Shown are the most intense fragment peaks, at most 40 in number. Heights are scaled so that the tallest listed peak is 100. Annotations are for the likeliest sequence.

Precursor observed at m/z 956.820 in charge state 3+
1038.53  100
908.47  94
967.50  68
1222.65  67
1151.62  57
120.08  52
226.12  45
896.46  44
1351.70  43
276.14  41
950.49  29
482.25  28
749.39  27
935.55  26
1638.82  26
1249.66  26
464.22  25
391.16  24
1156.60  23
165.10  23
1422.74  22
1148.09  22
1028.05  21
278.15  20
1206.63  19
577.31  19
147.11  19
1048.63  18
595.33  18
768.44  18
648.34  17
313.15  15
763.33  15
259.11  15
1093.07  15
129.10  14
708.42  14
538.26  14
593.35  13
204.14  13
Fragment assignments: 147.11: y(1) +K; 278.15: y(2) +M; 482.25: y(4) +GF; 595.33: y(5) +L; 708.42: y(6) +L; 935.55: y(8) +NL; 1048.63: y(9) +L; 593.35: y(10)(2+) +H; 1028.05: y(18)(2+); 1156.60: y(20)(2+) +QE; 1249.66: y(22)(2+) +SV; 908.47: y(24)(3+) +PQ; 129.10: y(1)-H2O; 1148.09: y(20)-NH3(2+); 538.26: b(6)-H2O; 950.49: precursor-H2O(3+); 313.15: int SPQ; 120.08: imm(F)
Match: GSPQSVQEHEVTSQTSHLNLLLGFMK isolated at M+1 (prob. 85%); another sequence or form (prob. 15%)
Modifications: none | Calculated monoisotopic mass: 2866.4283 Da | Matched intensity: 39% | Source protein: TNF receptor-associated factor 1 (TRAF1, Q13077) | Organism: Homo sapiens | Measured neutral mass: 2867.438 Da (M+1 peak)

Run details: Sampled organism(s): Homo sapiens. The proteins had been digested by trypsin. Fragmentation mode: HCD.